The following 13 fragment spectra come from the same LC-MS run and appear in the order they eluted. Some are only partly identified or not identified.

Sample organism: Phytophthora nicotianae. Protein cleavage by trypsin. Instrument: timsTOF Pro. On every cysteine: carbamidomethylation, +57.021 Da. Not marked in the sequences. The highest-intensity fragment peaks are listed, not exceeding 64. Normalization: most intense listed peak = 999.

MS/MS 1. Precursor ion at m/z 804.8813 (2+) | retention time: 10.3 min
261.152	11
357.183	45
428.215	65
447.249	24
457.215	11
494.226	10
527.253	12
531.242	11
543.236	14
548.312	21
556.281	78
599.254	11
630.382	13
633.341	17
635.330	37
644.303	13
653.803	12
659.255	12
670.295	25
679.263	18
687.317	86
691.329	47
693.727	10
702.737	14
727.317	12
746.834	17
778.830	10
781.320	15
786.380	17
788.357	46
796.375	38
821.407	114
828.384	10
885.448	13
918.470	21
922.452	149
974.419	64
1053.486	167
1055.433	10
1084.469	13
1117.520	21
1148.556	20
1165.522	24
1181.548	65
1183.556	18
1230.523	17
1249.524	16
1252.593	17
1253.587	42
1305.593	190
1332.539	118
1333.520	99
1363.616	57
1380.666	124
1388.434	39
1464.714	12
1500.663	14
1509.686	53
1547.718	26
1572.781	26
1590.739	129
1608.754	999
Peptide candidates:
- VEQAQMTGESTSVNK [very high]
Peak labels:
prec	1608.754
y(10)	1053.486
y(9)	922.452
y(13)	1380.666
y(8)	821.407
b(6)	687.317
b(5)	556.281
y(11)	1181.548
b(4)	428.215
b(9)	974.419
y(13)-NH3	1363.616
y(14)	1509.686
b(7)	788.357
b(3)	357.183
prec-NH3++	796.375
y(6)	635.330
b(6)-NH3	670.295
y(4)	447.249
y(5)	548.312
y(14)-NH3++	746.834
y(12)	1252.593
b(12)	1249.524
y(10)++	527.253
y(2)	261.152

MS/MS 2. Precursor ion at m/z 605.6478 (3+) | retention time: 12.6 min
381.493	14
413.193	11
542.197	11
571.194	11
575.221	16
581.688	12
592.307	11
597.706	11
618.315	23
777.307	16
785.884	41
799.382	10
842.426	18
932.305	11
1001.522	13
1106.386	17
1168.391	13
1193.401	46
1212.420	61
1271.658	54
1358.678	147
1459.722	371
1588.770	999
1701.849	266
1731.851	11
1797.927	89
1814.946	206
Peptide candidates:
- LLETSNRPNATESNLR [moderate]
Peak labels:
y(14)	1588.770
y(13)	1459.722
y(15)	1701.849
prec	1814.946
y(12)	1358.678
y(11)	1271.658
y(14)-H2O++	785.884
y(5)	618.315
y(15)-H2O++	842.426

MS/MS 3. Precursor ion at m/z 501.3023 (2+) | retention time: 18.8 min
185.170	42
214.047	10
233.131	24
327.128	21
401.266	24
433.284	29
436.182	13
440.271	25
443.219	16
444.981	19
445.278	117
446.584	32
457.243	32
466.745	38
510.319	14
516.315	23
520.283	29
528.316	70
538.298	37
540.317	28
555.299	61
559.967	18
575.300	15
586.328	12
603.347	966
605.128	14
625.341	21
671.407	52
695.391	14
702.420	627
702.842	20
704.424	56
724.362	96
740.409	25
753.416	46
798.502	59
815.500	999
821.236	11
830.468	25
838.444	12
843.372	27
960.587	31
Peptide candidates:
- SVLVSAGQLK [very high]
Peak labels:
y(8)	815.500
y(6)	603.347
y(7)	702.420
y(4)	445.278
y(5)	516.315

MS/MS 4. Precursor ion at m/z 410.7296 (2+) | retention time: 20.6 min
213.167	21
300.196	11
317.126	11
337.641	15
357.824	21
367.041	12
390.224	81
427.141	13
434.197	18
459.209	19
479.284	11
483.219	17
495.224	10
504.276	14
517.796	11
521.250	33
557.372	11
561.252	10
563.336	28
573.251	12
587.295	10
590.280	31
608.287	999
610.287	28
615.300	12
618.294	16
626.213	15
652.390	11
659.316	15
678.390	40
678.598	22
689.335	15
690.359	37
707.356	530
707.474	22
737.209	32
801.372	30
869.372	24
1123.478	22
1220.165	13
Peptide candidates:
- LVSMGWK [low]
Peak labels:
y(5)	608.287
y(6)	707.356
y(4)	521.250
y(5)-H2O	590.280
y(6)-H2O	689.335
b(3)	300.196

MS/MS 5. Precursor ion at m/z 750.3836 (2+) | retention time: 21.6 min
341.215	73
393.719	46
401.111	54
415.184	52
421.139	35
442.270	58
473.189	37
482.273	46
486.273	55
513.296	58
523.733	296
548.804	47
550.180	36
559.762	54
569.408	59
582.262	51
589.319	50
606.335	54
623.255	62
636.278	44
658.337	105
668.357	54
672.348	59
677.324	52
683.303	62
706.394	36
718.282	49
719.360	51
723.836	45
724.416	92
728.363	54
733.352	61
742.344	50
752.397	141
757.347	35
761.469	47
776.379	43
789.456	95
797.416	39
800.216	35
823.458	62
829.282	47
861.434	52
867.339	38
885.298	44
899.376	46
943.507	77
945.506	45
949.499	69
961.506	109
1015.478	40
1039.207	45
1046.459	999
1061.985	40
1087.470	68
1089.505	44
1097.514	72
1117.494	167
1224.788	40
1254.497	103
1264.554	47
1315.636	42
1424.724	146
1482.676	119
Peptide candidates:
- AIVVAPPSENESMR [high]
Peak labels:
y(9)	1046.459
y(9)++	523.733
y(10)	1117.494
b(10)-NH3	961.506
y(5)	636.278
y(12)	1315.636

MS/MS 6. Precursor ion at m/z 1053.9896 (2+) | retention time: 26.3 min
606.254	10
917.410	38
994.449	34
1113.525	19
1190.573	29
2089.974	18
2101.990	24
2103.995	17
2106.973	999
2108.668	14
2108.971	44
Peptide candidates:
- LGSTCSPDVPVPSDNYVGDK [low]
Peak labels:
prec	2106.973
b(9)	917.410
y(9)	994.449
y(11)	1190.573
b(11)	1113.525
b(6)	606.254

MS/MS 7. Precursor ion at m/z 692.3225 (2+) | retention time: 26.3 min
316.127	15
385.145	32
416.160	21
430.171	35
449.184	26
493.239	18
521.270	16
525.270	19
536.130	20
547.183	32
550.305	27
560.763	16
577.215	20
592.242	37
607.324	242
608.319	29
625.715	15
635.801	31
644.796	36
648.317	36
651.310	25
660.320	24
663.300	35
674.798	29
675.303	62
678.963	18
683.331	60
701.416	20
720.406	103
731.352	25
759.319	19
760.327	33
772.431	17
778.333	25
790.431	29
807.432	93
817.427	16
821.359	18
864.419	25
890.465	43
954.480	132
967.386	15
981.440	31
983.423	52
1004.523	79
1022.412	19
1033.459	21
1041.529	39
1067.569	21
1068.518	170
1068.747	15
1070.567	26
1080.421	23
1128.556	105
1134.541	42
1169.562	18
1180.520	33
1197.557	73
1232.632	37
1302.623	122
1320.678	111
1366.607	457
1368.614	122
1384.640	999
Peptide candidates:
- WENM[+15.9949]SIGFVER [very high]
Peak labels:
y(5)	607.324
y(9)	1068.518
y(8)	954.480
y(6)	720.406
y(7)	807.432
y(9)-CH4SO	1004.523
y(10)	1197.557
b(3)	430.171
y(10)-NH3	1180.520
y(4)	550.305
prec-CH4SO++	660.320
b(4)	577.215
b(6)-H2O	759.319
b(2)	316.127

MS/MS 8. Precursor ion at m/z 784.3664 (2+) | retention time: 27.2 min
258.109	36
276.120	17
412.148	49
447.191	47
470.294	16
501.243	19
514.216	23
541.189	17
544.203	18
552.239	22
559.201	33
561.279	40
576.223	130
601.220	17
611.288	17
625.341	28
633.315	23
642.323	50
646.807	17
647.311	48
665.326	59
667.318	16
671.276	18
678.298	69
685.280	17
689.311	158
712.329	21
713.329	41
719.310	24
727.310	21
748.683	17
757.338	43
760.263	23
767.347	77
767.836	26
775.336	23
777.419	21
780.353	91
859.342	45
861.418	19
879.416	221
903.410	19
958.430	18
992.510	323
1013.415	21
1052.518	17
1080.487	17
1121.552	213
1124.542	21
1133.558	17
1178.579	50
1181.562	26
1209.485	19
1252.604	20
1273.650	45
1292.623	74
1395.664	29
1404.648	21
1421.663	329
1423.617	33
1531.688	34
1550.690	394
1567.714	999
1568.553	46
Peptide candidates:
- SMDLEIVDM[+15.9949]ELTR [high]
Peak labels:
y(8)	992.510
y(7)	879.416
y(9)	1121.552
b(6)	689.311
b(5)	576.223
y(6)	780.353
y(5)	665.326
y(5)-H2O	647.311
b(4)	447.191
y(9)++	561.279
y(7)-H2O	861.418
b(8)	903.410

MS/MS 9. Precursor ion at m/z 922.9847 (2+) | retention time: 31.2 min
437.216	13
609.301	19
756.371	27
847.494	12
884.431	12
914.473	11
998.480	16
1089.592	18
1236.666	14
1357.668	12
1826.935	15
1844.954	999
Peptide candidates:
- HDIATAFGANPYVIVEK [high]
Peak labels:
prec	1844.954
b(7)	756.371
b(6)	609.301
y(10)	1089.592
b(10)	998.480
y(11)	1236.666
b(4)	437.216
b(9)	884.431
b(13)	1357.668
y(7)	847.494
prec-NH3++	914.473

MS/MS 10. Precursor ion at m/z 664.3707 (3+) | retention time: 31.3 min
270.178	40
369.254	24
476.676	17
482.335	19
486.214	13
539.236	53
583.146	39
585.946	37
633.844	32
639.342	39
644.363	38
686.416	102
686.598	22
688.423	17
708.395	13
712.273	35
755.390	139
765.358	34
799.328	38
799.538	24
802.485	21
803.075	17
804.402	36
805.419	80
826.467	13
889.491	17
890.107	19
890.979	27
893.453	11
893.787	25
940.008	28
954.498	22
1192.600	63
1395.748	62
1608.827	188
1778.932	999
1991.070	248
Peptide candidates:
- LVGLVDQTDNHIPTLTVR [high]
Peak labels:
y(16)	1778.932
y(14)	1608.827
y(13)++	755.390
y(6)	686.416
b(11)	1192.600
b(3)	270.178
y(11)++	633.844
b(5)	482.335
b(7)-NH3	708.395
b(8)	826.467

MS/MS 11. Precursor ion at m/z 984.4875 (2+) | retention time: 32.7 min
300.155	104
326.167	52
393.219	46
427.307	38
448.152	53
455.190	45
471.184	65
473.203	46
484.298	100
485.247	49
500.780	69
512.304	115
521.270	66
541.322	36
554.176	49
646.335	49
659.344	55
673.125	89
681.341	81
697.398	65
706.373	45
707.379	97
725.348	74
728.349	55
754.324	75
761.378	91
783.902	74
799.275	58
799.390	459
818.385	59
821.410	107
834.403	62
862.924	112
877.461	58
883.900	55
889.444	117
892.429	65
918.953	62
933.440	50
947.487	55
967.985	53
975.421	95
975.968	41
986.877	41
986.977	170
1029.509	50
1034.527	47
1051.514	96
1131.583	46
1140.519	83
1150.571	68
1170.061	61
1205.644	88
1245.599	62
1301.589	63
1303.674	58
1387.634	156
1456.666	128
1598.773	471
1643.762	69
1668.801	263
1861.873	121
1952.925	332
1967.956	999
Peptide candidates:
- DAIAPLSGYYVGDQEEIK [high]
Peak labels:
prec	1967.956
y(14)++	799.390
y(15)	1668.801
y(12)	1387.634
b(3)	300.155
b(8)-H2O	707.379
b(10)	1051.514
y(6)	761.378
b(11)	1150.571
int SGYY	471.184
y(7)	818.385
y(5)	646.335
prec-NH3++	975.968

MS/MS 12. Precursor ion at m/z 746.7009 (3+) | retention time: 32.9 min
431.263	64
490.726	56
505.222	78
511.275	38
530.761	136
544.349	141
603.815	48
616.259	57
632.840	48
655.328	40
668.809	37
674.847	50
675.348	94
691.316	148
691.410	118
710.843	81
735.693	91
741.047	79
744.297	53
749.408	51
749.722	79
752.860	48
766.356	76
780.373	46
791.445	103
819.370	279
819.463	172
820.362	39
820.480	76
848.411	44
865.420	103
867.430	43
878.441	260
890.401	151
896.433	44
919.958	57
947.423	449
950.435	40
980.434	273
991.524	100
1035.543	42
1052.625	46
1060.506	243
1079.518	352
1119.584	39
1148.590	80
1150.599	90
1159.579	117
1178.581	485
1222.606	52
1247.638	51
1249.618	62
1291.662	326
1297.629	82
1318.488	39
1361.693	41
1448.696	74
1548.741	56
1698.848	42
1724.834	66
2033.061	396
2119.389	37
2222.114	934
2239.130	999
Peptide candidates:
- HTDGLNAGVDVVLGAQWGDEGK [high]
Peak labels:
b(12)	1178.581
y(9)	947.423
b(11)	1079.518
b(13)	1291.662
y(7)	819.370
b(10)	980.434
y(10)	1060.506
y(8)	890.401
y(6)	691.316
y(10)++	530.761
y(11)	1159.579
b(9)	865.420
y(5)	505.222
b(8)	766.356
b(10)++	490.726
b(14)++	674.847
b(17)++	867.430

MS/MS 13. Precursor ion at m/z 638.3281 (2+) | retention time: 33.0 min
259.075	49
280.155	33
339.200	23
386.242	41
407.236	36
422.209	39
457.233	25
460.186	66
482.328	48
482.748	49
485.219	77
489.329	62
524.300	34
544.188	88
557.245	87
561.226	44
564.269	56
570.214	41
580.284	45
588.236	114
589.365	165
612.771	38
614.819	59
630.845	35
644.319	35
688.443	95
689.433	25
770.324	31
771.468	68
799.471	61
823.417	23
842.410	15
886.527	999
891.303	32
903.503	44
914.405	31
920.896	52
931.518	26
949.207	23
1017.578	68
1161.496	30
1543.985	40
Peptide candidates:
- [-17.0265]-QM[+15.9949]MPTVTTVIR [high]
Peak labels:
y(8)	886.527
y(5)	589.365
y(6)	688.443
y(9)	1017.578
y(7)-H2O	771.468
b(2)	259.075
b(5)-H2O	570.214
y(7)-H2O++	386.242
b(7)-H2O	770.324